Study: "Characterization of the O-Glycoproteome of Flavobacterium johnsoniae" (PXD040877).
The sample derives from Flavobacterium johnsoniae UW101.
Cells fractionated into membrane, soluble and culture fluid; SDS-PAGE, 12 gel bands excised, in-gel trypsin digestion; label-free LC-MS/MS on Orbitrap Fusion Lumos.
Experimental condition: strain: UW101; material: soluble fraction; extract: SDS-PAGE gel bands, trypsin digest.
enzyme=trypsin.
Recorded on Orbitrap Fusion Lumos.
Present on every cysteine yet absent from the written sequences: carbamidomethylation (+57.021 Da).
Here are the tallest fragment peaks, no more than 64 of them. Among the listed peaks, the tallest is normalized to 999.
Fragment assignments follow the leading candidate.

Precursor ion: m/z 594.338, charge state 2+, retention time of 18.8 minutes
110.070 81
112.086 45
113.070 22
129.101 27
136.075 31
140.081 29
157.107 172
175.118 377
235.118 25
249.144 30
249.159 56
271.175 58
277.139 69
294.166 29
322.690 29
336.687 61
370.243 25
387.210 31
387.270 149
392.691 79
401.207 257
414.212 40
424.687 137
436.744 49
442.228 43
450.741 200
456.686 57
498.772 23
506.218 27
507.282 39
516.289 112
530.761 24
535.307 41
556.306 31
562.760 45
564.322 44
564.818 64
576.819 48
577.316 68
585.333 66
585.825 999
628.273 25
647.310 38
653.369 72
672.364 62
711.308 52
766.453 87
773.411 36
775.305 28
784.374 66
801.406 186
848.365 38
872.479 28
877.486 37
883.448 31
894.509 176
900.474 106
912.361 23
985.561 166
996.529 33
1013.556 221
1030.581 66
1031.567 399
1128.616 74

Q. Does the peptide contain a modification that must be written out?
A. No, nothing to report.

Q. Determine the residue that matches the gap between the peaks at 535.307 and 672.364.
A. The step is 137.057; histidine (H) has residue mass 137.059 and matches it.

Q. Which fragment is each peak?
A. {"immonium H": 110.07, "immonium R-NH3": 112.09, "y1-H2O": 157.11, "y1": 175.12, "y2-NH3": 271.18, "b2-NH3": 277.14, "b2": 294.17, "b5^2+": 336.69, "y3-NH3": 370.24, "y3": 387.27, "b6-NH3^2+": 392.69, "b6^2+": 401.21, "b7-NH3^2+": 442.23, "b7^2+": 450.74, "b8-NH3^2+": 498.77, "b8^2+": 507.28, "y8^2+": 516.29, "b4": 535.31, "parent-H2O^2+": 585.33, "parent-NH3^2+": 585.83, "y5": 653.37, "b5": 672.36, "y6": 766.45, "a6": 773.41, "b6-NH3": 784.37, "b6": 801.41, "a7": 872.48, "y7-NH3": 877.49, "b7-NH3": 883.45, "y7": 894.51, "b7": 900.47, "a8": 985.56, "b8-NH3": 996.53, "b8": 1013.56, "y8": 1031.57}

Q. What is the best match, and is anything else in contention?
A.
1. RHQLHEVIR | very strong
Probable co-eluting peptide: LYHM(ox)YNGM(ox)K (2+, m/z 594.76): b3 414.21, y5 628.27, y6 775.31, y7 912.36